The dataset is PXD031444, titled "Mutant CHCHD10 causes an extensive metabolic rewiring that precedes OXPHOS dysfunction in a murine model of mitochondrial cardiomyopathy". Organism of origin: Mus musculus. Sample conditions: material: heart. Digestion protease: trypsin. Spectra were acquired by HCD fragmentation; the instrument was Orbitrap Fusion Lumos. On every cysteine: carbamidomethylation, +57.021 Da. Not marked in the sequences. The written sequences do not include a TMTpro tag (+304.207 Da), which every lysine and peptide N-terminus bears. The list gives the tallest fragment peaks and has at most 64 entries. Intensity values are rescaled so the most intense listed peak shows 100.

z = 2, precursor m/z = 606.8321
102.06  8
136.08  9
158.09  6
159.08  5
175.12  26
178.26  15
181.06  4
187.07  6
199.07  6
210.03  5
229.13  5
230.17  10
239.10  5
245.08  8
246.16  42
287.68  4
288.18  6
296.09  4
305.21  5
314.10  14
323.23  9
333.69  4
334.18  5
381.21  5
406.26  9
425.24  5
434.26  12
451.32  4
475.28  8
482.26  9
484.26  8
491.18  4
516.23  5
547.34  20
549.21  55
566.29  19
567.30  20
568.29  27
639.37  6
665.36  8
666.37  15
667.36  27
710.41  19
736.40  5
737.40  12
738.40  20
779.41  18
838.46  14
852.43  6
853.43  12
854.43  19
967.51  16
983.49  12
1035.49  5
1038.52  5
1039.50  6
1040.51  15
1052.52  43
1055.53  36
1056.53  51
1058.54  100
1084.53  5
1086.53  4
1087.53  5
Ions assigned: y2+ (246.16), y1+ (175.12), b2+ (547.34), b3+ (710.41), y6+ (779.41), b5+ (967.51), b4+ (838.46), b1+ (434.26), imm(Y) (136.08), a1+ (406.26), imm(E) (102.06), y1-NH3+ (158.09), y2-NH3+ (229.13), intact tag (305.21)
Rank 1: ELYQEAR
ID confidence: near certain
PTMs: only the fixed ones; Molecular formula: C47[13C]7H86N12[15N]2O17; Monoisotopic mass: 1211.6471 Da; Taxon: Mus musculus; Order taken from the database: none